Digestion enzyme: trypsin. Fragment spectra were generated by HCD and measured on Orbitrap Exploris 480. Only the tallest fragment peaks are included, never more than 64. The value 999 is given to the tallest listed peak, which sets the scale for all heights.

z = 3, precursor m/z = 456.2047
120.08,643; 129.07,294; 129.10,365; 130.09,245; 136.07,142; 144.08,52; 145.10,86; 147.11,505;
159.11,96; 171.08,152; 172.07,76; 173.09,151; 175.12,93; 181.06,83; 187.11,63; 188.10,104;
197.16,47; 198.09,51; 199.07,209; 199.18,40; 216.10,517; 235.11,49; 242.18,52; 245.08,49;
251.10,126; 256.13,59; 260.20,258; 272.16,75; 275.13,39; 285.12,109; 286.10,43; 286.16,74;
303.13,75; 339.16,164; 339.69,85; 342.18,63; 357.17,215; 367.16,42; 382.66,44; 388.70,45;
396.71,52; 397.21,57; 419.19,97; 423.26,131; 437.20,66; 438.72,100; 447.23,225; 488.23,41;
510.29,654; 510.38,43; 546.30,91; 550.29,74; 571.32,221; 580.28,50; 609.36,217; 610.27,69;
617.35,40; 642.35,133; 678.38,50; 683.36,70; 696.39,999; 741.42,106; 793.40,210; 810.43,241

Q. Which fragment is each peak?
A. {"y1 +R": 175.12, "y4 +SAN": 447.23, "y5 +V": 546.30, "y6 +H": 683.36, "y6^2": 342.18, "y8^2 +YE": 488.23, "y10^2 +DE": 610.27, "a2": 235.11, "imm. F": 120.08, "imm. Y": 136.07}

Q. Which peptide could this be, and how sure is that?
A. FDEYEHVSANR (99%)

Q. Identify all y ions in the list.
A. y1, y4, y5, y6, y8 and y10.

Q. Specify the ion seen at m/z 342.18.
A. The peak at m/z 342.18 comes from y6^2, that is, the last 6 residues (HVSANR), charge 2+.

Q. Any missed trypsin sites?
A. Zero missed sites.

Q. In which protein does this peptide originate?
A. E3 ubiquitin-protein ligase (CELE_F10G7.10, A0A5S9MML0), residues 1369 to 1379.